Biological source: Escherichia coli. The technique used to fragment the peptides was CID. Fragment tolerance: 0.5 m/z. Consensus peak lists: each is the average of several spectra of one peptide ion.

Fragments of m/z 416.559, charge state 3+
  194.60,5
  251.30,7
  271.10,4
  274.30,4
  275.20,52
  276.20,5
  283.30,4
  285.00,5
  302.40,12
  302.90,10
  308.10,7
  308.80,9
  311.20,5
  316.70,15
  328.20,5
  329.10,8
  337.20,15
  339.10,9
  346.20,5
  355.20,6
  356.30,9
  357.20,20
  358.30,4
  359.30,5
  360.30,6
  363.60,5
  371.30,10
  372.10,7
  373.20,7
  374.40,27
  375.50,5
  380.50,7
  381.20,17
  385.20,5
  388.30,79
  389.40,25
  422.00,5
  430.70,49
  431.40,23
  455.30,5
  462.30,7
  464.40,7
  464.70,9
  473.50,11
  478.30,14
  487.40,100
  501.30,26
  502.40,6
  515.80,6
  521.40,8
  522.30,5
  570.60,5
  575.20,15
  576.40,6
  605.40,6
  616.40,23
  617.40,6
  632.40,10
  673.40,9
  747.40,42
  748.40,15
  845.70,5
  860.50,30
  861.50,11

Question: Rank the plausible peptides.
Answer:
1. VFEQENLLQK [firm]

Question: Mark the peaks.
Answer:
  275.20 y2
  371.30 y3-NH3
  374.40 b6++
  388.30 y3
  389.40 y3 isotope
  430.70 b7++
  478.30 b8-H2O++
  487.40 b8++
  501.30 y4 or y8++
  575.20 y9++
  747.40 b6
  748.40 b6 isotope
  860.50 b7
  861.50 b7 isotope

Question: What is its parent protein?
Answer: 4-aminobutyrate aminotransferase GabT (gabT, P22256), residues 314 to 323.

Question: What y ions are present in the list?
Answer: y2, y3 and y9.

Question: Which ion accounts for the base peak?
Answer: m/z 487.40 is assigned as b8++, that is, the first 8 residues (VFEQENLL), charge 2+.